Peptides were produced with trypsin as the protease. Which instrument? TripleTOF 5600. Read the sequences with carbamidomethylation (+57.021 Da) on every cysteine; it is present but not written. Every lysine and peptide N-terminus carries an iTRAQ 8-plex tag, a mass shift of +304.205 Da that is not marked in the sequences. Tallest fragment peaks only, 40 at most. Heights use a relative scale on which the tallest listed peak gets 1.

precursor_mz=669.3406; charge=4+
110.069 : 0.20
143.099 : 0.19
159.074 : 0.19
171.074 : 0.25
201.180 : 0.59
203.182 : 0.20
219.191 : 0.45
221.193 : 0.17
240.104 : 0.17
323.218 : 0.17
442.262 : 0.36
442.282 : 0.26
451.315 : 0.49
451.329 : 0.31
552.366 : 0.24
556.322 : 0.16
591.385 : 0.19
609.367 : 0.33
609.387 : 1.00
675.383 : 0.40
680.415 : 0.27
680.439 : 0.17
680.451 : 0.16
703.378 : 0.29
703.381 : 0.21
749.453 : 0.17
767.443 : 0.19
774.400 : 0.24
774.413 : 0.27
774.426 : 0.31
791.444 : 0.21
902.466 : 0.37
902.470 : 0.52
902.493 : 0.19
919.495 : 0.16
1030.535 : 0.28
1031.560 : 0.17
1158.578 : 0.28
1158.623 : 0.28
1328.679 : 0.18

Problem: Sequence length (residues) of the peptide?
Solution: 22 residues.

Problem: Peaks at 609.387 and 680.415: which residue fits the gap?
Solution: The residue mass of alanine (A) is 71.037, which matches the gap of 71.028.

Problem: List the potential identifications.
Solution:
  HGGFAQQQSTGSTGASTSAGTK [0.99]

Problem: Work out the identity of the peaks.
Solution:
immonium H	110.069
y1	451.315
y2	552.366
b3	556.322
y3-H2O	591.385
y3	609.387
a4	675.383
y4	680.415
b4	703.381
y5-H2O	749.453
y5	767.443
b5	774.426
b6	902.470
b7	1030.535
b8	1158.578
y12	1328.679

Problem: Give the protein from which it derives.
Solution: Mitochondrial import receptor subunit TOM20 (Ahy_B10g106081, A0A444X9R9), residues 143 to 164.

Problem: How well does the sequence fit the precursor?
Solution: The m/z should be 669.3465 in theory, so the error is -8.8 ppm.

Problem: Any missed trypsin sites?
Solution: The peptide contains none.

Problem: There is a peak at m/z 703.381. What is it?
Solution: mz=703.381; ion=b4; description=the first 4 residues (HGGF), charge 1+